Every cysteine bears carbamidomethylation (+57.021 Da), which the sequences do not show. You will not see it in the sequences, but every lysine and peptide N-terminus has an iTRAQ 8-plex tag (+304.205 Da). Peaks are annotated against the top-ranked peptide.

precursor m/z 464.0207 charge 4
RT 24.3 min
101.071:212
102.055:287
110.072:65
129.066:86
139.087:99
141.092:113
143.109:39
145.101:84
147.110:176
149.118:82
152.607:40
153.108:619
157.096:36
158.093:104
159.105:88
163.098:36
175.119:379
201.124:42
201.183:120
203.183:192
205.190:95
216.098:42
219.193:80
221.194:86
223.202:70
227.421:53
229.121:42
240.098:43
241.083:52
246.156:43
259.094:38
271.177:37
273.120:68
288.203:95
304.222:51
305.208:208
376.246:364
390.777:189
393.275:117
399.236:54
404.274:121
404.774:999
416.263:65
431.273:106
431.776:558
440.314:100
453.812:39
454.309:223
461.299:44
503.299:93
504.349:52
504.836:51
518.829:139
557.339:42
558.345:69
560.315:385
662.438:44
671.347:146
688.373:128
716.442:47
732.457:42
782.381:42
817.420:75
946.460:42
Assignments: y1 at 175.12 | y2 at 288.20 | y3 at 416.26 | y4 at 503.30 | y5 at 560.32 | y6 at 688.37 | y7 at 817.42 | y8 at 946.46 | b1 at 376.25 | b2++ at 404.77 | b3++ at 454.31 | b4++ at 518.83 | y1-NH3 at 158.09 | y2-NH3 at 271.18 | y3-NH3 at 399.24 | y6-NH3 at 671.35 | QGS internal at 273.12 | imm. Q at 101.07 | imm. E at 102.06
Candidates:
* AKVEEQGSQIR [high, 99%]
Mods: only the fixed ones | Formula: C65[13C]14H137N23[15N]2O25 | Error: -4.9 ppm | Bond coverage: 10 of 10 | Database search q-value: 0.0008 | Order not fixed by the main ion series: none

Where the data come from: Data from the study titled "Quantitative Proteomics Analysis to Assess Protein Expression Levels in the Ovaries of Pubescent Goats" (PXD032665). Taxonomy: Capra hircus. Recorded for this sample: strain: Anhui white goat; material: ovary; itraq mix: prepubertal and pubertal ovaries. Proteins were cut into peptides with trypsin. Tandem mass spectra were obtained on Q Exactive HF.